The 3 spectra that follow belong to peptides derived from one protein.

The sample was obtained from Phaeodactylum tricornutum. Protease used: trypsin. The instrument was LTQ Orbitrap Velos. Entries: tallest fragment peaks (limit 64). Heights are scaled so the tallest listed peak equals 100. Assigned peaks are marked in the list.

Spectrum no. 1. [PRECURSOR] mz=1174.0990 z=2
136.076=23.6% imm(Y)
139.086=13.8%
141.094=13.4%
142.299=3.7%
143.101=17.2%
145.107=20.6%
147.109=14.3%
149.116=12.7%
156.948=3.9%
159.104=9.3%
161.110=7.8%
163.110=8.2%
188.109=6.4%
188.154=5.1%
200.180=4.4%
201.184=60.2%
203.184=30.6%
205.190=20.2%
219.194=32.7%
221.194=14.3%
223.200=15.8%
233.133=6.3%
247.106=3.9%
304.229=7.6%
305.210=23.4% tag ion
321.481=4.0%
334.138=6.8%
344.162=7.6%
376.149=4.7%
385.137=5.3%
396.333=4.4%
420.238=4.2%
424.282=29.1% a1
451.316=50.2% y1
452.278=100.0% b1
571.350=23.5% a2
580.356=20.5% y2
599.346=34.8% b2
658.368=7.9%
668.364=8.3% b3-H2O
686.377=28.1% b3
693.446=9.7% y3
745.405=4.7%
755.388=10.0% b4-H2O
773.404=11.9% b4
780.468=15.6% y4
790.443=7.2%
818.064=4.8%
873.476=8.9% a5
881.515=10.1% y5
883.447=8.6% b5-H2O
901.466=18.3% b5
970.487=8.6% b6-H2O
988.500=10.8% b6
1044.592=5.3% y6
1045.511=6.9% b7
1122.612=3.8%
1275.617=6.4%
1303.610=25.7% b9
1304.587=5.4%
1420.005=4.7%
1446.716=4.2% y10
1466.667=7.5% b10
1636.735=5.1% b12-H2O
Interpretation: [iTRAQ8plex]-FFSSQSGEEYTSLEK[iTRAQ8plex] [confident]

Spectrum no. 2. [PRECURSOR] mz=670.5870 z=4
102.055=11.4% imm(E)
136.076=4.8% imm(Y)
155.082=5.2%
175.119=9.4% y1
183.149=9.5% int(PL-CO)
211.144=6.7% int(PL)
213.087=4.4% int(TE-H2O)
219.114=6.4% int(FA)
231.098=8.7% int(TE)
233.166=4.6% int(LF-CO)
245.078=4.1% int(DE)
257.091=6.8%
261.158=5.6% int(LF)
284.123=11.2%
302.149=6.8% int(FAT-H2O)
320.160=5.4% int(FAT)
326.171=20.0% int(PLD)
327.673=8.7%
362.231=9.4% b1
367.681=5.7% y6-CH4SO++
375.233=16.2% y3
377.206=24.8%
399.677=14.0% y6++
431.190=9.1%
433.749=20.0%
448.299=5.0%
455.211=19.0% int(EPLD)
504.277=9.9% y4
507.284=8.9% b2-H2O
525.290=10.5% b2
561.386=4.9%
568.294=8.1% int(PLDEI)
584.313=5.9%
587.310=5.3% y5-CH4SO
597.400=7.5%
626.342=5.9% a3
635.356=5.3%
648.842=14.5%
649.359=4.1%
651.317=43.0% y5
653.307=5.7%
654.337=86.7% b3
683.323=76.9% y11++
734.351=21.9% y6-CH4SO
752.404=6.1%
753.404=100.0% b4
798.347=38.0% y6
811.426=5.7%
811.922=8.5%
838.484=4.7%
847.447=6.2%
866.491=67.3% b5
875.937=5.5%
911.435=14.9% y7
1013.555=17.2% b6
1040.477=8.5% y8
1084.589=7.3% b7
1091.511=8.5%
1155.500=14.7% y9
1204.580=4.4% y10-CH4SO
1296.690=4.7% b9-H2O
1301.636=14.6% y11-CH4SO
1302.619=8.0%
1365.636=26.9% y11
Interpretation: [iTRAQ8plex]-GYEVLFATEPLDEIM[Oxidation]M[Oxidation]ESLR [confident]

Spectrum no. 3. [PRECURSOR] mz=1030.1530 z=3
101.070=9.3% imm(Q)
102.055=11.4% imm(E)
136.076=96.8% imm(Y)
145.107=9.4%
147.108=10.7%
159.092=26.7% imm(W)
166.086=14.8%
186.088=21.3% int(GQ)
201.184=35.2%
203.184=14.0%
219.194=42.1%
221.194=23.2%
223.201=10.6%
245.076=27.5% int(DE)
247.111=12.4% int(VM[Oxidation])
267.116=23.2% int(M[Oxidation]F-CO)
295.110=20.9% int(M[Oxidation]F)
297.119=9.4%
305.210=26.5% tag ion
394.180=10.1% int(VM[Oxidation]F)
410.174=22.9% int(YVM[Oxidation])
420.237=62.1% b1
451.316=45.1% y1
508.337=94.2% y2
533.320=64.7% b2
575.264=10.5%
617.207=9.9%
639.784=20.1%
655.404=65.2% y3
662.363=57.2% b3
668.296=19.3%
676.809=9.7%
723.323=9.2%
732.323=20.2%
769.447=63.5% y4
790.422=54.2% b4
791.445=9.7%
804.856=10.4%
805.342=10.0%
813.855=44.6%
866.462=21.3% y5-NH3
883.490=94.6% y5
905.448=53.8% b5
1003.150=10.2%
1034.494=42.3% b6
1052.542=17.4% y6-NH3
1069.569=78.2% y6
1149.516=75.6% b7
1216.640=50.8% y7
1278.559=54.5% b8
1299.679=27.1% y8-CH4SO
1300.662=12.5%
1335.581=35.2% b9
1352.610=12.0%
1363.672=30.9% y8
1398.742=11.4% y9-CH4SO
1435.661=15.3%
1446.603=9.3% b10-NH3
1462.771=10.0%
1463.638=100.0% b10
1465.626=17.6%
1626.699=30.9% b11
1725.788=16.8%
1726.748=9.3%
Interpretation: [iTRAQ8plex]-DIEQDEDEGQYVM[Oxidation]FWNNFGK[iTRAQ8plex] [confident]

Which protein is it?
Heat shock protein Hsp90 (HSP90, B7GEF7).

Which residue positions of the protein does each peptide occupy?
DIEQDEDEGQYVMFWNNFGK (443-462), FFSSQSGEEYTSLEK (484-498), GYEVLFATEPLDEIMMESLR (534-553).

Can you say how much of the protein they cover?
55/780 residues (7%).